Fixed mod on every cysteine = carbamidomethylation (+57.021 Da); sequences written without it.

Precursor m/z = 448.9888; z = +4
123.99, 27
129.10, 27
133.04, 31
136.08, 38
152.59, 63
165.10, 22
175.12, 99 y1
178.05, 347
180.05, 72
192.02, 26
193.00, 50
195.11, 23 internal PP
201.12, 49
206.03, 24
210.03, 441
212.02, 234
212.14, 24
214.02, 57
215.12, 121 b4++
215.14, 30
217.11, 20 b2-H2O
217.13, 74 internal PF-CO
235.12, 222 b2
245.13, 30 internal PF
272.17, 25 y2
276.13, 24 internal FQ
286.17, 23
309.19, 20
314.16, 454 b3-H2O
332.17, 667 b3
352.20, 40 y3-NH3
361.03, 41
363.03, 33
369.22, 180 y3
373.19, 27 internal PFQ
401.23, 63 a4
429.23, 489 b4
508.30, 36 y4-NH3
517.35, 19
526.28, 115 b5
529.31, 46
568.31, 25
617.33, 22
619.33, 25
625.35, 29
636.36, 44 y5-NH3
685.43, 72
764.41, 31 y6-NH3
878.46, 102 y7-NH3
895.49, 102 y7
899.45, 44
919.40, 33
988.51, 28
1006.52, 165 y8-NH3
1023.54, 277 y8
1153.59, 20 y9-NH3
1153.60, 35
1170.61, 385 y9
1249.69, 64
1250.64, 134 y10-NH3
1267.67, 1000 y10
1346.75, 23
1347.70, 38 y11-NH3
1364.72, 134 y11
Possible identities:
1) HPPPPPFQNQQRPPR - 99%
Modified residues: none
Chemical formula: C81H121N27O20
Theoretical neutral mass: 1791.9281 Da
Precursor error: -1.1 ppm
Matched intensity: 71%
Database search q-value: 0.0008
Source protein: Proline-rich protein 4 (PRR4, Q16378)
Position in protein: 82-96
Organism: Homo sapiens
Neutral mass: 1791.926 Da
Order taken from the database: H1-P2, N9-R12

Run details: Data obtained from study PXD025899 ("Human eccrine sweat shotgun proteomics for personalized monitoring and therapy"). Sample organism: Homo sapiens. Sample details: material: eccrine sweat; clinical group: healthy. The digesting enzyme was trypsin. Instrument | Q Exactive Plus. Peaks come from MaxQuant's processed lists, in which most multiply charged fragments are given as 1+.